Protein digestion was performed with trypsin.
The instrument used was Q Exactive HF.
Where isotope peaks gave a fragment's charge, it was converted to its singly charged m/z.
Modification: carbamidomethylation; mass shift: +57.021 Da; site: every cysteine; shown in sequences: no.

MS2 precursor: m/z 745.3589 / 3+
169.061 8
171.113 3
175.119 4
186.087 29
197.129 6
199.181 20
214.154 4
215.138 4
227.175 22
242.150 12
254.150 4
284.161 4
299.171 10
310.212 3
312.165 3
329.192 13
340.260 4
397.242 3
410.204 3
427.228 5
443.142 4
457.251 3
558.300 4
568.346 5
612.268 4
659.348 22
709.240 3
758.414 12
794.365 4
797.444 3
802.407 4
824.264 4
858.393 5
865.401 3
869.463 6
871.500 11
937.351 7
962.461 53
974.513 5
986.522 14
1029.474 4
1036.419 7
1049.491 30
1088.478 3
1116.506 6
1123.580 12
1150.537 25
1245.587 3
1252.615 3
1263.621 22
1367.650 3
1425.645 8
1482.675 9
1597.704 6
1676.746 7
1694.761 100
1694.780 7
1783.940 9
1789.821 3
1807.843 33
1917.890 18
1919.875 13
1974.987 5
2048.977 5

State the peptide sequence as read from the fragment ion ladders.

The neutral mass of the precursor (m/z 745.3589, 3+) is 2233.055 Da.

y series read C-terminus first; origin at water plus a proton (19.018):
y1 175.119: +156.101 = R
y3 329.192: +154.073 = a gap (could be G + P, in either order)
y4 457.251: +128.059 = Q
y5 558.300: +101.049 = T
y6 659.348: +101.048 = T
y7 758.414: +99.066 = V
y8 871.500: +113.086 = L/I
y9 986.522: +115.022 = D
y10 1123.580: +137.058 = H
y11 1252.615: +129.035 = E
y12 1367.650: +115.035 = D
y13 1482.675: +115.025 = D
y14 1597.704: +115.029 = D
y15 1694.761: +97.057 = P
y16 1807.843: +113.082 = L/I
y18 2048.977: +241.134 = a gap (could be L/I + Q, in either order)
From: last y ion; to: whole peptide (MH+); difference: 185.09 = a gap (could be A + N, or G + Q, in either order)

b ladder (N-terminus first), start = proton (1.007):
b2 186.087: +185.080 = a gap (could be A + N, or G + Q, in either order)
b3 299.171: +113.084 = L/I
b4 427.228: +128.057 = Q

From these steps alone: (185.080 Da)LQLPDDDEHDLVTTQ(154.073 Da)R. Each L may be isoleucine.

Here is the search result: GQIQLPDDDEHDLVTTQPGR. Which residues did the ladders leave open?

185.080 = GQ (calculated 185.080)
154.073 = PG (calculated 154.074)
Its calculated mass is 2233.061 Da, and the precursor gives 2233.055.

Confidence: 99%
Marked peaks:
* 169.061 = b2-NH3
* 175.119 = y1
* 186.087 = b2
* 214.154 = int(QI-CO)
* 242.150 = int(QI)
* 299.171 = b3
* 312.165 = y3-NH3
* 329.192 = y3
* 410.204 = b4-NH3
* 427.228 = b4
* 443.142 = int(PDDD)
* 457.251 = y4
* 558.300 = y5
* 659.348 = y6
* 709.240 = int(PDDDEH)
* 758.414 = y7
* 871.500 = y8
* 986.522 = y9
* 1123.580 = y10
* 1252.615 = y11
* 1367.650 = y12
* 1482.675 = y13
* 1597.704 = y14
* 1694.761 = y15
* 1789.821 = y16-H2O
* 1807.843 = y16
* 1917.890 = y17-H2O
* 2048.977 = y18